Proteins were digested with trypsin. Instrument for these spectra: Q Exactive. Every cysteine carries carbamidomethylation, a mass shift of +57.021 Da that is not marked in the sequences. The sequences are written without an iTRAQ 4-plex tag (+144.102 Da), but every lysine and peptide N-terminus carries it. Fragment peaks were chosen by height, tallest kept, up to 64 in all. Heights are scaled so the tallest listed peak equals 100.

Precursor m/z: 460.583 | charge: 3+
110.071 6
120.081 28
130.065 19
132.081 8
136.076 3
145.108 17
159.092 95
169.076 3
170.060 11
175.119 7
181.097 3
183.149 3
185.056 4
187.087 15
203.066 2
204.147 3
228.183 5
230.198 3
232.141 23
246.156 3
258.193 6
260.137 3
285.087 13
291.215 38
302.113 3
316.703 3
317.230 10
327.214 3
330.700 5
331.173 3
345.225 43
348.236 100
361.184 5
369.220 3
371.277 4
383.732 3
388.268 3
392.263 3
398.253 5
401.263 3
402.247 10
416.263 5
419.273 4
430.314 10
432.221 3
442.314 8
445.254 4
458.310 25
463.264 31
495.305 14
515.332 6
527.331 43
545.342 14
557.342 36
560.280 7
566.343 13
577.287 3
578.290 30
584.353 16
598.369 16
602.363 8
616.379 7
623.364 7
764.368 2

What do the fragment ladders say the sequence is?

The 3+ precursor at m/z 460.583 corresponds to a neutral mass of 1378.727 Da.

y series read C-terminus first; origin at water plus a proton (19.018):
y1 291.215: +272.197 = K(+144.10)
y2 348.236: +57.021 = G
y3 463.264: +115.028 = D
y4 578.290: +115.026 = D
y5 764.368: +186.078 = W
MH+ - last y ion: 615.37 = an open gap

b series, N-terminal end first, starting from the mass of a proton (1.007):
b1 232.141: +231.134 = S with the terminal +144.10
b2 345.225: +113.084 = L/I
b3 458.310: +113.085 = L/I
b4 545.342: +87.032 = S
b5 616.379: +71.037 = A

The spectrum matches SIISAWDDGK, whose calculated mass is 1378.734 Da. These steps cannot tell L from I.

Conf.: secure
Assigned peaks:
| m/z | ion |
|---|---|
| 291.215 | y1 +K |
| 348.236 | y2 +G |
| 463.264 | y3 +D |
| 578.290 | y4 +D |
| 764.368 | y5 +W |
| 232.141 | b1 +S |
| 345.225 | b2 +I |
| 458.310 | b3 +I |
| 545.342 | b4 +S |
| 616.379 | b5 +A |
| 445.254 | y3-H2O |
| 560.280 | y4-H2O |
| 327.214 | b2-H2O |
| 527.331 | b4-H2O |
| 598.369 | b5-H2O |
| 204.147 | a1 |
| 317.230 | a2 |
| 430.314 | a3 |
| 302.113 | internal WD |
| 159.092 | imm. W |
| 145.108 | whole tag |